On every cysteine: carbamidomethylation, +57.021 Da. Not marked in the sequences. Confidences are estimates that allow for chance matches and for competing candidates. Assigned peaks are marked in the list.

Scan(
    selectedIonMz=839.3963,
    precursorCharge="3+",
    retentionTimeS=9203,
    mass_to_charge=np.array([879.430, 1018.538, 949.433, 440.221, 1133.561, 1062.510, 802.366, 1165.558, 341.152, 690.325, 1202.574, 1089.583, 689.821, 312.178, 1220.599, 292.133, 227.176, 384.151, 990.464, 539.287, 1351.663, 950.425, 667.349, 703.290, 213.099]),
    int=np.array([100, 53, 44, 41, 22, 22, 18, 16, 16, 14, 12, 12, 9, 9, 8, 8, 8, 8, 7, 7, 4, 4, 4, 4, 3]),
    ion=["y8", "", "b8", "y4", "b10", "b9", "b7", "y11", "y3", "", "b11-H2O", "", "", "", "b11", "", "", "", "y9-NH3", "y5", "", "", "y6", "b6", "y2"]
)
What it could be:
#1 TNRDTDVFLASMGTQPDQVVQGH (99%)
Chemical formula: C105H166N32O38S; Theoretical neutral mass: 2515.1762 Da; Mass error: -3.6 ppm; Intensity explained: 72%; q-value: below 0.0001; Species: Pseudomonas putida; Residues the ladder does not order: T1-D6, G13-Q15, P16-D17, G22-H23

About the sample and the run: The analysed material came from Pseudomonas putida KT2440. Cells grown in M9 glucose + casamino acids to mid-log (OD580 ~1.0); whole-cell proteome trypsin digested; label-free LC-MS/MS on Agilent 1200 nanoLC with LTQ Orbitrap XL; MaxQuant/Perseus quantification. Experimental condition: strain: PaW85 (KT2440 isogenic); material: whole cells; genotype: wild type; medium: M9 glucose + casamino acids; time: mid-log phase. The enzyme used for digestion was trypsin. Instrument for these spectra: LTQ Orbitrap XL.